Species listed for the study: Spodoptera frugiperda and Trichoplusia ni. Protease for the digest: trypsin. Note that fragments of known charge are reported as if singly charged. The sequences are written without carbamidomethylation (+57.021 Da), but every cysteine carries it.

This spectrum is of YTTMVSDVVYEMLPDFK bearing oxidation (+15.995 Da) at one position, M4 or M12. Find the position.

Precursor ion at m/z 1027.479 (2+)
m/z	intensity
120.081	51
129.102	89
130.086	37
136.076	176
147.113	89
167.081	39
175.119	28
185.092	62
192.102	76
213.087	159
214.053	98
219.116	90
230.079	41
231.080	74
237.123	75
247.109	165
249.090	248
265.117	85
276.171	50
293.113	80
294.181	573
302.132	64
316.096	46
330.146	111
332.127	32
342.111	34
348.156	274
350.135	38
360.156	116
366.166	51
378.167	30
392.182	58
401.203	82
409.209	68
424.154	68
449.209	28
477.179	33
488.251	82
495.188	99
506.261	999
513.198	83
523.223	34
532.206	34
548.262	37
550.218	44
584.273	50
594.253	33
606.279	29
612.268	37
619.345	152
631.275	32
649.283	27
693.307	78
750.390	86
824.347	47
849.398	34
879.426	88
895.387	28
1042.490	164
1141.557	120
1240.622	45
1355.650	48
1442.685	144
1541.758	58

site: M4 | peptide: YTTM(ox)VSDVVYEMLPDFK. Looking at y8 at 1042.490, y9 at 1141.557 and y12 at 1442.685, the match is with M4, not with M12.

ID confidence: 0.99
Peak labels: 147.113 (y1) | 294.181 (y2) | 409.209 (y3) | 506.261 (y4) | 619.345 (y5) | 750.390 (y6) | 879.426 (y7) | 1042.490 (y8) | 1141.557 (y9) | 1240.622 (y10) | 1355.650 (y11) | 1442.685 (y12) | 1541.758 (y13) | 265.117 (b2) | 366.166 (b3) | 513.198 (b4) | 612.268 (b5) | 129.102 (y1-H2O) | 130.086 (y1-NH3) | 276.171 (y2-H2O) | 392.182 (y3-NH3) | 488.251 (y4-H2O) | 247.109 (b2-H2O) | 348.156 (b3-H2O) | 495.188 (b4-H2O) | 594.253 (b5-H2O) | 849.398 (b8-CH4SO) | 895.387 (b8-H2O) | 237.123 (a2) | 584.273 (a5) | 185.092 (internal-PD-CO) | 213.087 (internal-PD) | 231.080 (internal-TM(ox)-H2O) | 249.090 (internal-TM(ox)) | 293.113 (internal-YE) | 302.132 (internal-VSD) | 332.127 (internal-TTM(ox)-H2O) | 350.135 (internal-TTM(ox)) | 360.156 (internal-PDF) | 401.203 (internal-VSDV) | 424.154 (internal-YEM) | 449.209 (internal-TTM(ox)V) | 523.223 (internal-VYEM) | 120.081 (imm F) | 136.076 (imm Y)